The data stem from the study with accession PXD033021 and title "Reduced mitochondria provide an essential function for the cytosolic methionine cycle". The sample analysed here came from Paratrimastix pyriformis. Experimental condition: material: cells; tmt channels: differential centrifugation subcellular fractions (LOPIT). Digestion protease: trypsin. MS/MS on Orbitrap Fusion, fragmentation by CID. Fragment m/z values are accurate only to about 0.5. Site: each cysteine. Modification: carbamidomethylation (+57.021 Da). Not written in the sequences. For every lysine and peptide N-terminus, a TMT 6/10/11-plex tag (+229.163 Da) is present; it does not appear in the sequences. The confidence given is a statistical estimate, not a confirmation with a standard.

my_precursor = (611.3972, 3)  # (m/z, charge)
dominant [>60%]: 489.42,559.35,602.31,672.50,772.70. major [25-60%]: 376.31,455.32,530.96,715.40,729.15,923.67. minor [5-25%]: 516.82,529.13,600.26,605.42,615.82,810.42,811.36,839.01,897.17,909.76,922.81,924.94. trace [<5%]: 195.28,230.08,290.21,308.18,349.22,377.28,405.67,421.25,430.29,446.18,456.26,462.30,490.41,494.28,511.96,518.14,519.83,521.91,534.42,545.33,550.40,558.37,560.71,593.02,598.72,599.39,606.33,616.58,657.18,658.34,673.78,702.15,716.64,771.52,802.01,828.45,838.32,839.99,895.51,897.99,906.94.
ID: AEVAPLLHGLLLK, high, 99%
Elemental formula: C81[13C]8H152N18[15N]2O20; Precursor mass error: -0.2 ppm; Intensity explained: 84%; Source protein: Telomere length regulation protein conserved domain-containing protein (PAPYR_6930, A0ABQ8UE57); Residues: 364-376; Observed mass: 1831.170 Da; Residues whose order the peaks leave open: A1-E2, V3-A4, P5-L6
Peak labels:
- 376.31: y1
- 489.42: y2
- 602.31: y3
- 715.40: y4
- 772.70: y5
- 909.76: y6
- 455.32: y6++
- 511.96: y7++
- 430.29: b2
- 600.26: b4
- 810.42: b6
- 923.67: b7
- 462.30: b7++
- 530.96: b8++
- 559.35: b9++
- 615.82: b10++
- 672.50: b11++
- 729.15: b12++
- 605.42: p-H2O+++
- 377.28: y1 13C
- 490.41: y2 13C
- 811.36: b6 13C